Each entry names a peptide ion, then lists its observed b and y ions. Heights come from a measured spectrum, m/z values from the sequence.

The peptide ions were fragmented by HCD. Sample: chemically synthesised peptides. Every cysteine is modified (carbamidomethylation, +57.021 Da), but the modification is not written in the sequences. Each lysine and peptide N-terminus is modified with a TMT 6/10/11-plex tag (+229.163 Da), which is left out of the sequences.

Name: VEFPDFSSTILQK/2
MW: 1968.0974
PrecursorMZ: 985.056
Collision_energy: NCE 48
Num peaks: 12
329.239 70 b_1
376.276 26 y_1
458.281 100 b_2
504.334 15 y_2
605.350 24 b_3
617.418 11 y_3
730.502 2 y_4
817.429 24 b_5
831.550 2 y_5
964.498 2 b_6
1051.530 2 b_7
1239.609 1 b_9

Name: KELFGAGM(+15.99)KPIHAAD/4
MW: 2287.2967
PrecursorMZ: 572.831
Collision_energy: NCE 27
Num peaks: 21
134.045 3 y_1
205.082 3 y_2
276.119 8 y_3
294.218 3 b_1++
358.739 11 b_2++
413.178 26 y_4
415.281 7 b_3++
488.815 6 b_4++
490.790 3 y_7++
517.326 5 b_5++
552.845 11 b_6++
556.004 95 b_9+++
581.355 9 b_7++
588.355 5 b_10+++
623.315 13 y_6
626.049 100 b_11+++
628.337 12 y_10++
654.873 2 b_8++
671.736 32 b_12+++
730.382 3 y_12++
786.924 3 y_13++

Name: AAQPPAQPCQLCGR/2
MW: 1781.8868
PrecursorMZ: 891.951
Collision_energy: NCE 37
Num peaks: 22
175.119 14 y_1
232.140 4 y_2
301.207 39 b_1
372.244 62 b_2
392.171 5 y_3
445.702 2 y_7++
500.303 100 b_3
505.255 4 y_4
593.776 3 y_10++
597.356 4 b_4
633.314 4 y_5
642.303 24 y_11++
765.446 7 b_6
793.344 2 y_6
890.397 29 y_7
893.504 16 b_7
1018.456 5 y_8
1089.493 7 y_9
1186.546 28 y_10
1283.598 91 y_11
1411.657 9 y_12
1482.694 12 y_13

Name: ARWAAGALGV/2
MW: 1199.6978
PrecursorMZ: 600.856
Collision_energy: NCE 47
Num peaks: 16
118.086 53 y_1
175.108 61 y_2
288.192 6 y_3
301.207 31 b_1
393.235 19 b_5++
421.745 100 b_6++
457.264 17 b_7++
457.308 21 b_2
513.806 4 b_8++
643.388 4 b_3
714.425 7 b_4
785.462 7 b_5
842.483 48 b_6
900.505 2 y_9
913.521 16 b_7
1026.605 2 b_8